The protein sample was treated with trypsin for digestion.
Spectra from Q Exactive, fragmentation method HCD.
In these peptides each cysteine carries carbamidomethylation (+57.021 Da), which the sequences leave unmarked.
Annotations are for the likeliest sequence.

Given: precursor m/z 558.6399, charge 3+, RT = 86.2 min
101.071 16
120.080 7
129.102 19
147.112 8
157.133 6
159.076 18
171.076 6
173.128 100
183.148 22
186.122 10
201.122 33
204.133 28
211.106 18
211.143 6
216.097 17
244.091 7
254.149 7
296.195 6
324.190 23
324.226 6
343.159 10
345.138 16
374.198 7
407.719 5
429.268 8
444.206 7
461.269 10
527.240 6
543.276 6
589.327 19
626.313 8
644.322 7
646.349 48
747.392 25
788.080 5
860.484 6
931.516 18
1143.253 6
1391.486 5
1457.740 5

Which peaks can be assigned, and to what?
y1 147.112 | y2 204.133 | y5 461.269 | y7 589.327 | y8 646.349 | y9 747.392 | y9++ 374.198 | y10 860.484 | y11 931.516 | b2 201.122 | b6 644.322 | y1-H2O 129.102 | y2-H2O 186.122 | b5-H2O 527.240 | b6-H2O 626.313 | a2 173.128 | int(TG) 159.076 | int(TGG) 216.097 | int(DQ) 244.091 | int(DQV) 343.159 | int(TDQ) 345.138 | int(TDQV) 444.206 | immonium Q 101.071

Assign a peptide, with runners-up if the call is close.
SITDQVVAITGGASGIGK
Assignment confidence: almost certain

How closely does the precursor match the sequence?
Referenced to the computed m/z of 558.6405, the error is -1.0 ppm.

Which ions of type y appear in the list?
y1, y2, y5, y7, y8, y9, y10 and y11.